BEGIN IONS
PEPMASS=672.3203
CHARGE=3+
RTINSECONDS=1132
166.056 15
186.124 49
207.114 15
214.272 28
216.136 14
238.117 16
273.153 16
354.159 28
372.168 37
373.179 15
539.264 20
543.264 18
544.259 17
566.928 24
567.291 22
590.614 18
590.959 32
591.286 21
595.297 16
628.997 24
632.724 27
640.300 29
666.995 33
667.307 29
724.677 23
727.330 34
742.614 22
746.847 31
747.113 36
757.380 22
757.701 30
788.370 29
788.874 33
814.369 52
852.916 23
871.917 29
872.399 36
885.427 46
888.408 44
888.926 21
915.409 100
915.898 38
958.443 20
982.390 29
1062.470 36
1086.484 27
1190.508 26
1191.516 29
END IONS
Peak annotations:
y4 539.264
y5 640.300
y6 727.330
y7 814.369
y8 915.409
y9 1062.470
y10 1190.508
y15²⁺ 871.917
b2 186.124
b3 273.153
y10+i 1191.516
Assignment: GKSSSYSKQFTSSTSYNR
Est. probability: 0.99
Other possibilities: none found
Modified residues: none
Calculated monoisotopic mass: 2013.9392 Da
Intensity explained: 30%
Protein's organism: Homo sapiens
Precursor neutral mass: 2013.939 Da
Order taken from the database: G1-K2, S4-K8, S15-R18

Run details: Sample organism: Homo sapiens. Experimental condition: material: blood serum; clinical group: healthy; extract: endogenous peptides (below 10 kDa ultrafiltrate, C18 desalted). No digest: the peptides were measured without adding a protease. MS used: Q Exactive HF.